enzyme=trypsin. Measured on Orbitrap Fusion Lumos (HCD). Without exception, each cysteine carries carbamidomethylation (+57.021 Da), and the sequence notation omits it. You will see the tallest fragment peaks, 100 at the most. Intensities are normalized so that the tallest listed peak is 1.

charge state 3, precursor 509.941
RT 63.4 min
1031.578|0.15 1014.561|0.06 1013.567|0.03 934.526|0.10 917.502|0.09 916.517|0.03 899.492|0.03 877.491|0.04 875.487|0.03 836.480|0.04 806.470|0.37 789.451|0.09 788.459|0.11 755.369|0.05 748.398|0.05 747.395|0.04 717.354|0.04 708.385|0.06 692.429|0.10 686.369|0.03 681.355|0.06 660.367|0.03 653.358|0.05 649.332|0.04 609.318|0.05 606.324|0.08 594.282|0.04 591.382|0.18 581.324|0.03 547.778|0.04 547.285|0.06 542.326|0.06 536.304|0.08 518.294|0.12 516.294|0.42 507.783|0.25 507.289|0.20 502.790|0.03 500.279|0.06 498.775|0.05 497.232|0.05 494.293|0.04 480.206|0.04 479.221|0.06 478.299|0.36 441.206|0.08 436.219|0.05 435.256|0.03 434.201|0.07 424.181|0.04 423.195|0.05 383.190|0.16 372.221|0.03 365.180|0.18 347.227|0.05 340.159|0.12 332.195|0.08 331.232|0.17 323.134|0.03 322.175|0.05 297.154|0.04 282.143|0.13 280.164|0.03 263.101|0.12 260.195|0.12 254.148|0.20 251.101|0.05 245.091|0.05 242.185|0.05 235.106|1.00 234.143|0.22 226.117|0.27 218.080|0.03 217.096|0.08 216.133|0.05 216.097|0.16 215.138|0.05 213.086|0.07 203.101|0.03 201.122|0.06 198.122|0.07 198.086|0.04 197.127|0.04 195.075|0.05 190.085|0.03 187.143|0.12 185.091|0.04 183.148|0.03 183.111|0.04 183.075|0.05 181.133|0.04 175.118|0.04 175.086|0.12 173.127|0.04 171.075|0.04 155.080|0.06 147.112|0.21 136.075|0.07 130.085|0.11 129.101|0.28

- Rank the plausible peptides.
  1) (-17.03)-QAVTNPQNTLFAIK	99%

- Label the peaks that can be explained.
  129.101 y1-H2O+; 130.085 y1-NH3+; 147.112 y1+; 155.080 a2+; 173.127 internal VT-CO; 183.075 b2+; 183.111 internal VT-H2O; 187.143 internal TL-CO; 197.127 internal TL-H2O; 198.086 internal TN-H2O; 198.122 internal PQ-CO; 201.122 internal VT; 215.138 internal TL; 216.097 internal TN; 226.117 internal PQ; 242.185 y2-H2O+; 254.148 a3+; 260.195 y2+; 282.143 b3+; 331.232 y3+; 332.195 internal LFA; 340.159 internal NPQ; 365.180 b4-H2O+; 383.190 b4+; 441.206 internal TNPQ; 478.299 y4+; 479.221 b5-H2O+; 480.206 b5-NH3+; 497.232 b5+; 507.289 y9-H2O++; 507.783 y9-NH3++; 516.294 y9++; 591.382 y5+; 594.282 b6+; 692.429 y6+; 788.459 y7-H2O+; 789.451 y7-NH3+; 806.470 y7+; 916.517 y8-H2O+; 917.502 y8-NH3+; 934.526 y8+; 1013.567 y9-H2O+; 1014.561 y9-NH3+; 1031.578 y9+

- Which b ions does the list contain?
  b2, b3, b4, b5 and b6.